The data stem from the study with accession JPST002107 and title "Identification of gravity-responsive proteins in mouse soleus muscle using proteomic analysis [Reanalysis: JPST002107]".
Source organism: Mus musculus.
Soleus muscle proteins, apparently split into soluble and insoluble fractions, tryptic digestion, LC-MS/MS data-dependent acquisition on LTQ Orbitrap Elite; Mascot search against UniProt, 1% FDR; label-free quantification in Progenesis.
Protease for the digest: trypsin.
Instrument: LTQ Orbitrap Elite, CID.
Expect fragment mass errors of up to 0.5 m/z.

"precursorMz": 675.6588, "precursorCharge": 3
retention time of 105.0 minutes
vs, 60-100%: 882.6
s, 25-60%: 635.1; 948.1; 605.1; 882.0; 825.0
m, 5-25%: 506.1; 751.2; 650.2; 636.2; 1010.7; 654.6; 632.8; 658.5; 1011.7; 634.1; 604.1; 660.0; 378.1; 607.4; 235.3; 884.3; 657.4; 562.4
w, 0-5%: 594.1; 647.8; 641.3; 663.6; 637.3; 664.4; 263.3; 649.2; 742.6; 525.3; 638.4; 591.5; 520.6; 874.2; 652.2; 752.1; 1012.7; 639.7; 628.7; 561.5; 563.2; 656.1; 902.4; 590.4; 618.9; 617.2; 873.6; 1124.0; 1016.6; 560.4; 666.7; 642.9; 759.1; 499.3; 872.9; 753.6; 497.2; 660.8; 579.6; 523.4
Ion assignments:
| m/z | ion |
|---|---|
| 235.3 | a_2 |
| 263.3 | b_2 |
| 378.1 | b_3 |
| 506.1 | y_8²⁺ |
| 525.3 | b_4 |
| 562.4 | y_9²⁺ |
| 654.6 | b_5 |
| 751.2 | y_12²⁺ |
| 882.0 | y_14²⁺ |
| 902.4 | b_7 |
| 1010.7 | y_8 |
| 1011.7 | y_8 iso1 |
Proposed sequence: MMDFETFLPMLQH[Carbamidomethyl]ISK
Reliability: 30%
Not ruled out: MMDFETFLPM[Carbamidomethyl]LQHISK (5%)